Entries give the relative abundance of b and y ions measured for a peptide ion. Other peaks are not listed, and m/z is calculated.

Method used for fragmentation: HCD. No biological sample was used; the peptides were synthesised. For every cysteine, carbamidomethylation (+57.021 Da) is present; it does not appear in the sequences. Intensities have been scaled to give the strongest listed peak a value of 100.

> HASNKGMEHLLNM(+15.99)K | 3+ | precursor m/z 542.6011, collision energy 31
147.113   32 [y1]; 209.103   22 [b2]; 294.148   4 [y2]; 296.135   2 [b3]; 298.151   2 [b6++]; 386.213   7 [y6++]; 408.191   6 [y3]; 410.178   3 [b4]; 428.193   2 [b8++]; 496.722   16 [b9++]
516.254   4 [y8++]; 521.275   100 [y4]; 538.273   5 [b5]; 544.765   5 [y9++]; 553.264   14 [b10++]; 608.812   2 [y10++]; 609.806   9 [b11++]; 634.359   8 [y5]; 665.834   3 [y11++]; 666.828   13 [b12++]
709.350   14 [y12++]; 726.335   4 [b7]; 740.345   5 [b13++]; 744.869   14 [y13++]; 771.418   7 [y6]; 855.378   6 [b8]; 900.461   2 [y7]; 1088.523   2 [y9]

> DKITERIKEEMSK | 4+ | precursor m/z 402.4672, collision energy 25
147.113   18 [y1]; 234.145   7 [y2]; 244.129   8 [b2]; 340.855   3 [y8+++]; 357.213   4 [b3]; 365.185   9 [y3]; 371.880   6 [b9+++]; 414.894   3 [b10+++]; 417.552   24 [y10+++]; 455.247   100 [y11+++]
487.585   8 [b12+++]; 492.795   3 [b8++]; 497.945   6 [y12+++]; 575.300   8 [y9++]; 623.271   3 [y5]; 625.824   19 [y10++]

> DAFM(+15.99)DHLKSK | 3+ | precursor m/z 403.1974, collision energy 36
147.113   50 [y1]; 187.071   39 [b2]; 234.145   100 [y2]; 306.695   27 [y5++]; 362.240   52 [y3]; 364.208   8 [y6++]; 437.726   27 [y7++]; 475.324   43 [y4]; 511.260   11 [y8++]; 612.383   40 [y5]
727.410   42 [y6]

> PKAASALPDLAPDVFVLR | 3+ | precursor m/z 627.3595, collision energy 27
175.119   3 [y1]; 226.155   3 [b2]; 288.203   2 [y2]; 297.192   1 [b3]; 320.195   2 [b7++]; 368.229   1 [b4]; 368.721   1 [b8++]; 387.271   3 [y3]; 423.248   82 [y7++]; 426.235   22 [b9++]
455.261   1 [b5]; 458.766   9 [y8++]; 482.777   16 [b10++]; 518.295   8 [b11++]; 526.298   6 [b6]; 534.340   11 [y4]; 621.348   16 [y11++]; 624.335   2 [b13++]; 633.408   12 [y5]; 639.382   29 [b7]
736.435   1 [b8]; 748.435   10 [y6]; 845.488   100 [y7]; 851.462   20 [b9]; 853.480   1 [b17++]; 916.525   14 [y8]; 964.546   9 [b10]; 1029.609   3 [y9]; 1035.583   25 [b11]; 1144.636   2 [y10]
1241.689   3 [y11]